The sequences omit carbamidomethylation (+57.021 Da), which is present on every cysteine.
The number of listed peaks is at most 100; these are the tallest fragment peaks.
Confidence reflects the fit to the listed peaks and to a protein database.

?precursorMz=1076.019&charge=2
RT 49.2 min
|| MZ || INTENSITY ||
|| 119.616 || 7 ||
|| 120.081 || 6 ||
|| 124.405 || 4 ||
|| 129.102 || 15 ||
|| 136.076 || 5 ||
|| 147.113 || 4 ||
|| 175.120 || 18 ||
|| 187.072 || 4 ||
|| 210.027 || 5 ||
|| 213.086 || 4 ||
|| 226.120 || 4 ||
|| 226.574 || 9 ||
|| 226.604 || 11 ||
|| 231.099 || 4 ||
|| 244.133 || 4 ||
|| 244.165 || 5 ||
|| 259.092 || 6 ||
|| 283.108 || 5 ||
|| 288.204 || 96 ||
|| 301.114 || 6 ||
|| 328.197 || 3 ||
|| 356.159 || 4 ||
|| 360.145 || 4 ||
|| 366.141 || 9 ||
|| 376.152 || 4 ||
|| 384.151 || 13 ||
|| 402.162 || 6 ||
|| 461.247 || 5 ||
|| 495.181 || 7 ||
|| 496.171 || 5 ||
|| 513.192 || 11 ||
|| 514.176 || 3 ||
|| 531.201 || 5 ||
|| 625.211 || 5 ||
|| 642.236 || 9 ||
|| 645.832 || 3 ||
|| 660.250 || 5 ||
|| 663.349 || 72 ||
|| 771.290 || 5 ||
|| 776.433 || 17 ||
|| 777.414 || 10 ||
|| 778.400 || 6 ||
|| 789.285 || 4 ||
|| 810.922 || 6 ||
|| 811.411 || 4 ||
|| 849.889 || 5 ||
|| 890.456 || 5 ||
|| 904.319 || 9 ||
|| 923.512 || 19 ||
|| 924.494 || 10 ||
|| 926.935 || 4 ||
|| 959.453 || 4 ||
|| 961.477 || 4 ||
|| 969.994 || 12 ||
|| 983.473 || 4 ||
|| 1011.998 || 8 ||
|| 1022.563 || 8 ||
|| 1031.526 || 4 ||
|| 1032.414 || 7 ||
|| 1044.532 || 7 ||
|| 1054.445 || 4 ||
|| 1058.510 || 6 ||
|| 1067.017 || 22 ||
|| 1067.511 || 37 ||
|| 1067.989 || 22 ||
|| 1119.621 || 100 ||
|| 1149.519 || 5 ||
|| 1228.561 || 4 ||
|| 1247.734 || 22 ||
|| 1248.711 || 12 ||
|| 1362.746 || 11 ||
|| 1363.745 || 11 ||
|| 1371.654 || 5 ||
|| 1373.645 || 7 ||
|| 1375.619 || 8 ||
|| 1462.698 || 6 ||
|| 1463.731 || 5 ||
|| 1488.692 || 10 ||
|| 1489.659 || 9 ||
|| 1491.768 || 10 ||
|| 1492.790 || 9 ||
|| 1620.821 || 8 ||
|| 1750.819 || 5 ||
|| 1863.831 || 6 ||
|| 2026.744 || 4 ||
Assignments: 175.120: y1 +R, 288.204: y2 +L, 663.349: y5 +PYD, 776.433: y6 +L, 923.512: y7 +F, 1022.563: y8 +V, 1119.621: y9 +P, 1247.734: y10 +K, 1362.746: y11 +D, 1491.768: y12 +E, 1620.821: y13 +E, 810.922: y13²⁺, 187.072: b2 +EG, 301.114: b3 +N, 402.162: b4 +T, 531.201: b5 +E, 660.250: b6 +E, 789.285: b7 +E, 904.319: b8 +D, 1032.414: b9 +K, 1375.619: b12 +PVF, 1488.692: b13 +L, 1863.831: b16 +PYD, 283.108: b3-H2O, 384.151: b4-H2O, 513.192: b5-H2O, 514.176: b5-NH3, 642.236: b6-H2O, 771.290: b7-H2O, 1067.017: precursor-H2O²⁺, 1067.511: precursor-NH3²⁺, 213.086: internal TE-H2O, 231.099: internal TE, 259.092: internal EE, 376.152: internal PYD, 120.081: immonium F, 136.076: immonium Y, 1363.745: y11 iso1
Peptide: EGNTEEEDKPVFLPYDLR
Match probability: 0.99
PTMs: none
Chemical formula: C95H143N23O34
Bonds covered: 14 of 17

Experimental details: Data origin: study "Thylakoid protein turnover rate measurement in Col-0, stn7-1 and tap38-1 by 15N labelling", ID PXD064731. The biological material was derived from Arabidopsis thaliana. Proteins were proteolysed with trypsin. Setup: Orbitrap Exploris 240, HCD.